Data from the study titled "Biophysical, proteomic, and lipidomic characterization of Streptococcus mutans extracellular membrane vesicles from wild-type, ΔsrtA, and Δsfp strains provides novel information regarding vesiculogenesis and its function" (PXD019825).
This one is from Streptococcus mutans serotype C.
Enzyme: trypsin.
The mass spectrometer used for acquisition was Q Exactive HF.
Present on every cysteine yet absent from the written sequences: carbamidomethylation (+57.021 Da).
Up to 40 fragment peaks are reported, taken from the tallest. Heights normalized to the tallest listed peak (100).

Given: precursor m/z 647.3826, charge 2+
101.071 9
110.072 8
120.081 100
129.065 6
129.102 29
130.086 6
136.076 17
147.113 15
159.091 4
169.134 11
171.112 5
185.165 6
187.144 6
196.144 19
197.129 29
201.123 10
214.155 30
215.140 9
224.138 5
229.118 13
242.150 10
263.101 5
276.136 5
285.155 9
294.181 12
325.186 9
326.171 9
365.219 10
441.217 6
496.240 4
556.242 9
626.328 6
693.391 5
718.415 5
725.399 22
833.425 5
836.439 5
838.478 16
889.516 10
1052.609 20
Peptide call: QITLIVNFAFK
Estimated probability: 99%
Modifications: none; Molecular formula: C63H100N14O15; Calculated mass: 1292.7493 Da; Precursor error: +1.1 ppm; Explained intensity: 68%; Observed mass: 1292.751 Da; Residues the ladder does not order: Q1-I2, T3-L4, N7-F8
Ions assigned: y1 (147.113), y2 (294.181), y3 (365.219), y5 (626.328), y6 (725.399), y7 (838.478), y9 (1052.609), b2 (242.150), y1-18 (129.102), y1-17 (130.086), b2-18 (224.138), b3-18 (325.186), b3-17 (326.171), a1 (101.071), a2 (214.155), int IT-28 (187.144), int IT-18 (197.129), int IT (215.140), imm. F (120.081)